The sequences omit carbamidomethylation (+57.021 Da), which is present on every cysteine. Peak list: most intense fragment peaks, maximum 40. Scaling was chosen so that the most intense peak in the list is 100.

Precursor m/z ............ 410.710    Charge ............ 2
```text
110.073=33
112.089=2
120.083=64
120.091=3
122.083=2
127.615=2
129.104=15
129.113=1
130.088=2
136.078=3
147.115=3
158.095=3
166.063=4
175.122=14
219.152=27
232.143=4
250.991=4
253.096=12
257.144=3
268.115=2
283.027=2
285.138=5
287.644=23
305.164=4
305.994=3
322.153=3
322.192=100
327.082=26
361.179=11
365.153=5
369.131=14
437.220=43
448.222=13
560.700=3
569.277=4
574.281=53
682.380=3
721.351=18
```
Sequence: VFHDFR
Posterior probability: 90%
PTMs: none
Formula: C39H53N11O9
Matched intensity: 77%
Cleavages seen: 5 of 5
From protein: Probable ATP-dependent RNA helicase DDX6 (DDX6, P26196)
Order not shown by the fragments: none
Ion assignments:
mz,ion
322.192,y2+
120.083,imm F
574.281,y4+
437.220,y3+
110.073,imm H
219.152,a2+
287.644,y4++
721.351,y5+
175.122,y1+
253.096,internal HD
361.179,y5++
285.138,internal FH
305.164,y2-NH3+
158.095,y1-NH3+
257.144,internal FH-CO
112.089,imm R-NH3

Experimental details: organism=Homo sapiens. The proteins had been digested by trypsin. Frag. method: HCD.